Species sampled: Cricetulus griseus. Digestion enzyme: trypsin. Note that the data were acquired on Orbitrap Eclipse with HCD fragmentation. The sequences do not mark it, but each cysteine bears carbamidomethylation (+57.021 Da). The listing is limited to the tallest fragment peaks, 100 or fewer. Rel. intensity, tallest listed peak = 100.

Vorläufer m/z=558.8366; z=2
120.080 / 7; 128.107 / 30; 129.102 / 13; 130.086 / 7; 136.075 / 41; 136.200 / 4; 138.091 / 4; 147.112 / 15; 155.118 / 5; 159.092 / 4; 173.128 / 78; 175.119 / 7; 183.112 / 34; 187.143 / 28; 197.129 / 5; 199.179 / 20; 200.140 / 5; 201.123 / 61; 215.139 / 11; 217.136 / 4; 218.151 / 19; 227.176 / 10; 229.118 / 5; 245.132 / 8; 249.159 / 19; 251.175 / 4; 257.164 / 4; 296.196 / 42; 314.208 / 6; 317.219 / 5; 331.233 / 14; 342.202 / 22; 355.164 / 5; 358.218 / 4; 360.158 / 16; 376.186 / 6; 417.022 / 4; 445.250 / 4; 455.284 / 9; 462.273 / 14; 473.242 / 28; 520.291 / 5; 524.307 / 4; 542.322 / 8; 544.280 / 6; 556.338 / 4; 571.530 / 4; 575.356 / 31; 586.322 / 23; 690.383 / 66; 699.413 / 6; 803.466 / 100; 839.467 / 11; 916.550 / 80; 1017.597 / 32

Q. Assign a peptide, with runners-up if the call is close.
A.
1) VTLLDIMIAK (99%)

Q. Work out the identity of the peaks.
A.
147.112	y1
218.151	y2
331.233	y3
462.273	y4
575.356	y5
690.383	y6
803.466	y7
916.550	y8
1017.597	y9
201.123	b2
314.208	b3
542.322	b5
129.102	y1-H2O
130.086	y1-NH3
200.140	y2-H2O
445.250	y4-NH3
183.112	b2-H2O
296.196	b3-H2O
524.307	b5-H2O
173.128	a2
187.143	internal TL-CO
197.129	internal TL-H2O
199.179	internal LL-CO
215.139	internal TL
217.136	internal IM-CO
227.176	internal LL
229.118	internal LD
245.132	internal IM
342.202	internal LLD
360.158	internal DIM
455.284	internal LLDI
473.242	internal LDIM

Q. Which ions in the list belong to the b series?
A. b2, b3 and b5.

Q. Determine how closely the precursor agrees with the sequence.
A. Against the calculated m/z of 558.8385, the error is -3.4 ppm.